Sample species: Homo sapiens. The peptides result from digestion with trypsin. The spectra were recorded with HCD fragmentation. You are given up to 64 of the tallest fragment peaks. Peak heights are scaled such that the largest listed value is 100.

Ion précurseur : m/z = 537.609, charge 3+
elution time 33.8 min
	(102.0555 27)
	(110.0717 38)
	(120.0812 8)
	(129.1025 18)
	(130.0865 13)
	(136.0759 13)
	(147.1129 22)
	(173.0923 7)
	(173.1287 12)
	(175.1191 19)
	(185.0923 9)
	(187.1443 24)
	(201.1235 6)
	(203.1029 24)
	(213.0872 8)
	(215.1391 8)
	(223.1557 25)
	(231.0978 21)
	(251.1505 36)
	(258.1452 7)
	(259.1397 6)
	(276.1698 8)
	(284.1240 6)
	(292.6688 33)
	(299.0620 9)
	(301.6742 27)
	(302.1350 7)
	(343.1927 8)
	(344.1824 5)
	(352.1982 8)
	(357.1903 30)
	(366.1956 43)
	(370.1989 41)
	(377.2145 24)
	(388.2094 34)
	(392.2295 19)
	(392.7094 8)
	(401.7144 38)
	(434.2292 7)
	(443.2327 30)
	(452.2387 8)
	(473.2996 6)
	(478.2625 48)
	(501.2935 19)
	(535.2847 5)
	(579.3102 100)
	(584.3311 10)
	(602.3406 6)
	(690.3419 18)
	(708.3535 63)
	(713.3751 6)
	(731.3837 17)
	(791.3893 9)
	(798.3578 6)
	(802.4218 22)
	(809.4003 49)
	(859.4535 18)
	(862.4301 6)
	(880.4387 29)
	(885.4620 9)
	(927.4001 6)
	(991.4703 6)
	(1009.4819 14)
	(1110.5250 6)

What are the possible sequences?
HIHITQ[+0.9840]ATETTTTR, 99%

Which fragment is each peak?
imm(E) at 102.06, imm(H) at 110.07, int. AT at 173.09, y1 at 175.12, int. TT-H2O at 185.09, int. IT-CO at 187.14, int. TT at 203.10, int. TQ[+0.9840]-H2O at 213.09, int. IT at 215.14, a2 at 223.16, int. TQ[+0.9840] at 231.10, b2 at 251.15, y2-NH3 at 259.14, y2 at 276.17, int. TQ[+0.9840]A-H2O at 284.12, b5-H2O²⁺ at 292.67, b5²⁺ at 301.67, int. TQ[+0.9840]A at 302.14, int. ITQ[+0.9840] at 344.18, int. HIT at 352.20, b6-H2O²⁺ at 357.19, b6²⁺ at 366.20, b3-H2O at 370.20, y3 at 377.21, b3 at 388.21, b7-H2O²⁺ at 392.71, b7²⁺ at 401.71, b8-H2O²⁺ at 443.23, b8²⁺ at 452.24, a4 at 473.30, y4 at 478.26, b4 at 501.29, y5 at 579.31, b5-H2O at 584.33, b5 at 602.34, y6-H2O at 690.34, y6 at 708.35, b6-H2O at 713.38, b6 at 731.38, y7-H2O at 791.39, b7 at 802.42, y7 at 809.40, y8-H2O at 862.43, y8 at 880.44, b8-H2O at 885.46, y9-H2O at 991.47, y9 at 1009.48, y10 at 1110.53

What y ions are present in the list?
y1, y2, y3, y4, y5, y6, y7, y8, y9 and y10.

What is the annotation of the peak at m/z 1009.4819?
m/z 1009.4819 represents y9, namely the last 9 residues (QATETTTTR), charge 1+.

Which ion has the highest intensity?
For m/z 579.3102, the assignment is y5: the last 5 residues (TTTTR), charge 1+.

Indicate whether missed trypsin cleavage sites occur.
No.